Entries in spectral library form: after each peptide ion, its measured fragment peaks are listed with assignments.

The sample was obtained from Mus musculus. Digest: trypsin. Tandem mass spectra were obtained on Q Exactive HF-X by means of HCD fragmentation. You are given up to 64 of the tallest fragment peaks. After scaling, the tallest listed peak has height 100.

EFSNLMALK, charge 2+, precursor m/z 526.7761
84.045 19 immonium E-H2O
84.081 26 immonium K-NH3
86.097 100 immonium L/I
87.056 5 immonium N
88.040 5
110.072 24
120.081 51 immonium F
129.102 44 y1-H2O
130.086 19 y1-NH3
136.076 28
147.113 29 y1
201.124 10
202.082 8 internal-SN
231.113 27
249.124 16 a2
259.108 6 b2-H2O
260.197 10 y2
331.234 11 y3
352.197 4
369.224 19
388.230 7
397.153 3
406.202 3
419.244 2
460.188 2 b4-H2O
462.275 9 y4
482.311 3
487.302 2
517.249 3
569.341 10
573.265 5 b5-H2O
575.359 6 y5
604.337 3
640.380 4
645.308 1
659.375 1
689.383 6
730.416 2
733.405 2
739.350 2
759.408 3 y7-NH3
776.434 10 y7
804.424 1
886.454 1
931.532 2
1094.594 3
ID confidence: 0.99